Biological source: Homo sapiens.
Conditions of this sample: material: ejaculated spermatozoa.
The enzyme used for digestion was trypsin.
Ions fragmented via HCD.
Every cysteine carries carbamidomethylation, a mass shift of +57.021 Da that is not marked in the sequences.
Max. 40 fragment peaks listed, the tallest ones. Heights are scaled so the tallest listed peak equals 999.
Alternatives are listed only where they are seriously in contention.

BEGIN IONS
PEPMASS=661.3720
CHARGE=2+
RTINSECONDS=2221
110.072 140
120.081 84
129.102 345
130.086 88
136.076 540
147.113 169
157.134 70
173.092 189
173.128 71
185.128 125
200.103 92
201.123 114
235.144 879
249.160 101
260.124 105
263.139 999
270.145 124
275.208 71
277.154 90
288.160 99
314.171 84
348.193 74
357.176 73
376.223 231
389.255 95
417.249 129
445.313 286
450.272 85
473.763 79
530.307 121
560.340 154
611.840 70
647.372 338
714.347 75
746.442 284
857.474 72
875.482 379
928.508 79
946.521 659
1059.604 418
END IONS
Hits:
1) VYLAEVSN[+0.9840]GLKK - confident
PTMs: deamidation on N8 | Mass error: +0.4 ppm | Matched intensity: 82% | Backbone bonds with an ion: 10 of 11 | Neutral mass: 1320.729 Da | Stretches of unproven order: G9-L10
Assignments:
147.113,y1
275.208,y2
445.313,y4
560.340,y5
647.372,y6
746.442,y7
875.482,y8
946.521,y9
473.763,y9^2
1059.604,y10
530.307,y10^2
611.840,y11^2
263.139,b2
376.223,b3
129.102,y1-H2O
130.086,y1-NH3
857.474,y8-H2O
928.508,y9-H2O
235.144,a2
157.134,internal LA-CO
185.128,internal LA
249.160,internal YL-CO
277.154,internal YL
314.171,internal LAE
348.193,internal YLA
136.076,Imm-Y